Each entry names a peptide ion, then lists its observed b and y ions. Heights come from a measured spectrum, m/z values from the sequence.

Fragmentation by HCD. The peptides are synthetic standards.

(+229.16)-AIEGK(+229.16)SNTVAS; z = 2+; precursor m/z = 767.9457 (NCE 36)
630.372 (10000) (b8 2+), 679.906 (9502) (b9 2+), 715.424 (7002) (b10 2+), 579.848 (3999) (b7 2+),
301.207 (3899) (b1), 414.291 (2400) (b2), 543.334 (2400) (b3), 992.557 (1400) (y8),
479.310 (1200) (b5 2+), 1121.600 (1200) (y9), 1234.684 (1000) (y10), 522.826 (900) (b6 2+),
600.355 (400) (b4), 935.536 (300) (y7)

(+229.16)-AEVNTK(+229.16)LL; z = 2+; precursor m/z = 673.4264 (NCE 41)
430.250 (10000) (b2), 643.361 (4600) (b4), 529.318 (4500) (b3), 301.207 (4399) (b1),
551.337 (3201) (b6 2+), 744.409 (2500) (b5), 817.534 (2000) (y5), 703.492 (1801) (y4),
602.444 (1700) (y3), 916.603 (1400) (y6), 607.879 (800) (b7 2+), 1045.646 (800) (y7)

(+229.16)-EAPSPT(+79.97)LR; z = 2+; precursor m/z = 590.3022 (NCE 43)
175.119 (10000) (y1), 614.335 (9800) (b4), 359.213 (8999) (b1), 430.250 (7798) (b2),
288.203 (4099) (y2), 527.303 (1600) (b3), 711.387 (400) (b5)

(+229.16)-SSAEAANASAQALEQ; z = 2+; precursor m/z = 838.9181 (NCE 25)
931.468 (10000) (b8), 147.076 (7898) (y1), 1401.717 (7898) (b13), 746.388 (7371) (b6),
1217.596 (7371) (b11), 1288.633 (7371) (b12), 1089.537 (6844) (b10), 276.119 (6317) (y2),
860.431 (5790) (b7), 1018.500 (5790) (b9), 389.203 (4740) (y3), 675.351 (4213) (b5),
460.240 (3159) (y4), 604.314 (3159) (b4), 588.299 (2632) (y5), 1530.760 (1579) (b14),
475.271 (1053) (b3), 659.336 (1053) (y6)

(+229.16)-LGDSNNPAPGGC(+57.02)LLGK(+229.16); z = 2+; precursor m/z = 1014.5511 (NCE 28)
1030.592 (10000) (y8), 515.303 (8501) (b3), 998.510 (8101) (b8), 830.421 (6899) (b6),
433.297 (3999) (y2), 1198.682 (3501) (y10), 716.378 (1899) (b5), 343.254 (1600) (b1),
376.276 (1500) (y1), 546.381 (1400) (y3), 1513.799 (1100) (y13), 927.473 (800) (b7),
602.335 (700) (b4), 659.465 (700) (y4), 876.517 (700) (y6), 1101.629 (700) (y9),
400.276 (500) (b2), 1312.724 (500) (y11), 933.539 (400) (y7), 1595.805 (400) (b14),
819.496 (300) (y5), 843.428 (300) (y15 2+), 1369.637 (300) (b12), 515.799 (200) (y8 2+),
599.844 (200) (y10 2+), 1152.585 (200) (b10), 1426.767 (200) (y12), 1482.721 (200) (b13),
1685.848 (200) (y15), 656.866 (100) (y11 2+), 1095.563 (100) (b9)

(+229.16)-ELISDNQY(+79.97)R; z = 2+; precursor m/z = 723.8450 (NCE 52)
359.213 (10000) (b1), 175.119 (6099) (y1), 472.297 (4900) (b2), 585.381 (1300) (b3),
418.149 (700) (y2), 660.250 (700) (y4), 787.440 (500) (b5), 546.207 (200) (y3),
672.413 (200) (b4)

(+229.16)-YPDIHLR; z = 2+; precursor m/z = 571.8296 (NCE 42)
605.313 (10000) (b3), 175.119 (8901) (y1), 538.346 (7700) (y4), 393.234 (4500) (b1),
718.397 (3401) (b4), 750.426 (2600) (y6), 288.203 (1200) (y2), 425.262 (1000) (y3),
855.456 (600) (b5), 428.232 (500) (b5 2+), 653.373 (300) (y5)

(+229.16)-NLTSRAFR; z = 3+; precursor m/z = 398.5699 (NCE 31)
344.213 (10000) (b1), 457.297 (8398) (b2), 175.119 (7300) (y1), 393.224 (6802) (y3),
401.243 (3000) (b5 2+), 510.295 (2700) (b7 2+), 558.345 (2100) (b3), 322.187 (1600) (y2),
425.748 (1500) (y7 2+), 436.761 (1200) (b6 2+), 645.377 (1000) (b4), 318.682 (900) (y5 2+),
369.206 (800) (y6 2+), 275.166 (500) (y4 2+), 636.358 (200) (y5), 737.405 (200) (y6),
850.489 (200) (y7)

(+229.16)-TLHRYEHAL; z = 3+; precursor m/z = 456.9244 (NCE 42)
515.288 (10000) (b6 2+), 369.235 (5000) (b4 2+), 132.102 (4099) (y1), 444.302 (4099) (b2),
331.218 (3201) (b1), 203.139 (1500) (y2), 450.766 (1500) (b5 2+), 581.361 (1500) (b3),
583.817 (1400) (b7 2+), 291.184 (700) (b3 2+), 1029.568 (300) (b6), 737.462 (200) (b4),
925.464 (200) (y7), 340.198 (100) (y3)

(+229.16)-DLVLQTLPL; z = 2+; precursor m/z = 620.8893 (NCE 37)
229.155 (10000) (y2), 557.350 (5801) (b3), 670.434 (3799) (b4), 798.492 (2700) (b5),
899.540 (2000) (b6), 458.281 (1899) (b2), 345.197 (900) (b1), 1012.624 (300) (b7),
342.239 (200) (y3)

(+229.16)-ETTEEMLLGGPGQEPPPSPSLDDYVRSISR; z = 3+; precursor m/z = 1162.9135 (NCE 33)
893.460 (10000) (y16 2+), 440.754 (5415) (y7 2+), 498.267 (4167) (y8 2+), 1063.518 (2084) (b7),
1176.602 (2084) (b8), 819.393 (1250) (b5), 844.934 (1250) (y15 2+), 950.434 (1250) (b6),
175.119 (833) (y1), 359.213 (833) (b1), 690.351 (833) (b4), 704.365 (833) (y12 2+),
796.407 (833) (y14 2+), 880.500 (833) (y7), 1233.623 (833) (b9), 1290.645 (833) (b10),
1701.820 (833) (b14), 460.260 (417) (b2), 462.267 (417) (y4), 995.527 (417) (y8),
1156.069 (417) (y22 2+)

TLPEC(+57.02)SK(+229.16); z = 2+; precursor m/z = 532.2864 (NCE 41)
623.338 (10000) (y3), 752.381 (5601) (y4), 463.308 (5298) (y2), 376.276 (2600) (y1),
849.434 (2300) (y5), 425.221 (1700) (y5 2+), 215.139 (500) (b2)